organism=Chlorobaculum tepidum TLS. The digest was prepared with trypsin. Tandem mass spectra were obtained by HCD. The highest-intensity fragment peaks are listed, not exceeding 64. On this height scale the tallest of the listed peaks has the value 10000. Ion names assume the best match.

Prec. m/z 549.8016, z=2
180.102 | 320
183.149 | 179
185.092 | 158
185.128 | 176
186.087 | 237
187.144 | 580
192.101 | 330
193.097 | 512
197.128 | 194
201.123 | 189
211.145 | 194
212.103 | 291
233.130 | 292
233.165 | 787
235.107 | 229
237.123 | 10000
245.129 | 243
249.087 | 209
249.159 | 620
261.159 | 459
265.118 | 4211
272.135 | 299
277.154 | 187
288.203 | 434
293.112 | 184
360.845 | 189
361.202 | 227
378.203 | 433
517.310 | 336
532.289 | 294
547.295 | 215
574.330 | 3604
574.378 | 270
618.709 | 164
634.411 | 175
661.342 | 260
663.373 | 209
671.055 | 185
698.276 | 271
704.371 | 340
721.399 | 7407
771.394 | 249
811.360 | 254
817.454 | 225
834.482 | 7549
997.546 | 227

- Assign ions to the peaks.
  y2 +IR: 288.203
y4 +QT: 517.310
y5 +G: 574.330
y6 +F: 721.399
y6^2+: 361.202
y7 +L: 834.482
y8 +Y: 997.546
b2 +TY: 265.118
b3 +L: 378.203
y6-NH3: 704.371
y7-NH3: 817.454
a2: 237.123
int(GQ): 186.087
int(LF-CO): 233.165
int(YL-CO): 249.159
int(LF): 261.159
int(YL): 277.154

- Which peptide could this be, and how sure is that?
  #1 TYLFGQTIR | near certain, 99%

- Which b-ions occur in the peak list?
  b2 and b3.

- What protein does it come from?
  ABC transporter, ATP-binding protein CydC (cydC, Q8KBG5), residues 419 to 427.

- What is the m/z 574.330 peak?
  That peak, m/z 574.330, is y5: the last 5 residues (GQTIR), charge 1+.

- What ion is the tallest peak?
  You are looking at a2 at m/z 237.123, which corresponds to the first 2 residues (TY), charge 1+, minus CO.